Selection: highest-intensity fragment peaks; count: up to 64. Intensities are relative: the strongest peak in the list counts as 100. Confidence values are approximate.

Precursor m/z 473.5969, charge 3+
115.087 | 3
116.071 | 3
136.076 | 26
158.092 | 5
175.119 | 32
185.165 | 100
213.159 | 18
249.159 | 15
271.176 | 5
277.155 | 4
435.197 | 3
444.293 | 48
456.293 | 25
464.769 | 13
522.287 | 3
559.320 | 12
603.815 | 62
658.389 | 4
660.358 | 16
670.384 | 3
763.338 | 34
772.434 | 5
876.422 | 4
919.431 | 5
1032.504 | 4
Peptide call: VIYDRNVDGVLR, probability 99%
Modified residues: none
Theoretical neutral mass: 1417.7678 Da
Mass error: +0.8 ppm
Explained intensity: 83%
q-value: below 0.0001
Precursor neutral mass: 1417.769 Da
Assigned peaks:
y1 +R: 175.119
y4 +GVL: 444.293
y5 +D: 559.320
y6 +V: 658.389
y7 +N: 772.434
y8^2+ +R: 464.769
y9^2+ +D: 522.287
y10^2+ +Y: 603.815
y11^2+ +I: 660.358
b2 +VI: 213.159
b9: 1032.504
y1-17: 158.092
y2-17: 271.176
a2: 185.165
IY-28 internal: 249.159
IY internal: 277.155
YDR internal: 435.197
Y immonium: 136.076

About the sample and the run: The biological source of the sample is Microbacterium sp. Enzyme used for proteolysis: trypsin. The measurements were made on Q Exactive HF.